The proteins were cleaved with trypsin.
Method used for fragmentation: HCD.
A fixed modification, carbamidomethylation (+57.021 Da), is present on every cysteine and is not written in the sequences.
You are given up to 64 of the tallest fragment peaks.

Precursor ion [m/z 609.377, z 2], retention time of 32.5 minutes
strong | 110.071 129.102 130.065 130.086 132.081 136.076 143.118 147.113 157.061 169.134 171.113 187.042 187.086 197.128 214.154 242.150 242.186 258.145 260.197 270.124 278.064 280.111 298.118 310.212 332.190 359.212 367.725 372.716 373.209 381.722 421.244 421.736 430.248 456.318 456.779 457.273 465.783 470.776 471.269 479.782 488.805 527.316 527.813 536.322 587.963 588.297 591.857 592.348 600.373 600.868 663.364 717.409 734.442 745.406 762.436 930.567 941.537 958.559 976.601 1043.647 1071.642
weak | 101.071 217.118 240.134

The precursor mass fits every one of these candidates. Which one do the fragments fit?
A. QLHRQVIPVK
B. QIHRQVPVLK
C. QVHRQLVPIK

Option B, QIHRQVPVLK. Ion matches (b and y): 11 for A, 15 for B and 9 for C.

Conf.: 99%
Ion assignments: 147.113 (y1 +K) | 260.197 (y2 +L) | 456.318 (y4 +PV) | 976.601 (y8) | 488.805 (y8^2) | 242.150 (b2 +QI) | 663.364 (b5 +HRQ) | 332.190 (b5^2) | 762.436 (b6 +V) | 381.722 (b6^2) | 430.248 (b7^2 +P) | 958.559 (b8 +V) | 479.782 (b8^2) | 1071.642 (b9 +L) | 536.322 (b9^2) | 129.102 (y1-18) | 130.086 (y1-17) | 242.186 (y2-18) | 745.406 (b6-17) | 372.716 (b6-18^2) | 373.209 (b6-17^2) | 421.244 (b7-18^2) | 421.736 (b7-17^2) | 941.537 (b8-17) | 470.776 (b8-18^2) | 471.269 (b8-17^2) | 527.316 (b9-18^2) | 527.813 (b9-17^2) | 101.071 (a1) | 214.154 (a2) | 734.442 (a6) | 930.567 (a8) | 1043.647 (a9) | 600.373 (precursor-18^2) | 600.868 (precursor-17^2) | 169.134 (int. VP-28) | 197.128 (int. VP) | 310.212 (int. PVL) | 110.071 (imm H)